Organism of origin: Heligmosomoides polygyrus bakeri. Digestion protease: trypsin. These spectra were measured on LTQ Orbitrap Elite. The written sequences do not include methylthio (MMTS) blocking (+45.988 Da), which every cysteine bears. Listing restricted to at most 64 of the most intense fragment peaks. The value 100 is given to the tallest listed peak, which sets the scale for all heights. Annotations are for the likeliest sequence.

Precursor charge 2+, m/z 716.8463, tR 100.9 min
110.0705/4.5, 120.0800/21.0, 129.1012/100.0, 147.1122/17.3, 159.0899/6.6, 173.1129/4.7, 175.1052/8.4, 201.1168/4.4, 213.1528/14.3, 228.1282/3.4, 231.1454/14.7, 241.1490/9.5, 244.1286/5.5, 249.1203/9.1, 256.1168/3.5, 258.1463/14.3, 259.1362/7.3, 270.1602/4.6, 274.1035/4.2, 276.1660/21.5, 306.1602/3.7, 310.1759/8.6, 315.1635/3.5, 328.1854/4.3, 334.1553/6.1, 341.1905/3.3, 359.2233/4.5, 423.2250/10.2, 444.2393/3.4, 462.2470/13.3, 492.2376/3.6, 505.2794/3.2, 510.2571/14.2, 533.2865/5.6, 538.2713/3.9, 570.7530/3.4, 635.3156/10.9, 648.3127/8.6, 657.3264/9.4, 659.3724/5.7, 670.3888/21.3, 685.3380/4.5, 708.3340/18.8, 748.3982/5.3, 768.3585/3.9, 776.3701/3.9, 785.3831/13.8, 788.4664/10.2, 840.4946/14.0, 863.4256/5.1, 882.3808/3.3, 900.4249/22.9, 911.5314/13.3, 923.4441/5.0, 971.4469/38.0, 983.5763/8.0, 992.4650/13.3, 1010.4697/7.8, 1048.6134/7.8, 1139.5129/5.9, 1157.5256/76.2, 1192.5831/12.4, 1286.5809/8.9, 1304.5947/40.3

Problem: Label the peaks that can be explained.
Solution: 147.1122 is y1, 423.2250 is y3, 510.2571 is y4, 657.3264 is y5, 785.3831 is y6, 900.4249 is y7, 971.4469 is y8, 1304.5947 is y10, 276.1660 is b2, 462.2470 is b3, 533.2865 is b4, 648.3127 is b5, 776.3701 is b6, 923.4441 is b7, 1010.4697 is b8, 1157.5256 is b9, 1286.5809 is b10, 129.1012 is y1-H2O, 258.1463 is y2-H2O, 492.2376 is y4-H2O, 768.3585 is y6-NH3, 444.2393 is b3-H2O, 992.4650 is b8-H2O, 1139.5129 is b9-H2O, 570.7530 is b9-NH3²⁺, 708.3340 is parent-NH3²⁺, 306.1602 is internal FW-CO, 334.1553 is internal FW, 120.0800 is F immonium, 159.0899 is W immonium

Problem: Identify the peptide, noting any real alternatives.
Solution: KFWADQFSFEK
Conf.: 0.99

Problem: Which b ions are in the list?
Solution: b2, b3, b4, b5, b6, b7, b8, b9 and b10.

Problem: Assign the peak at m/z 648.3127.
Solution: At m/z 648.3127 the ion is b5, which denotes the first 5 residues (KFWAD), charge 1+.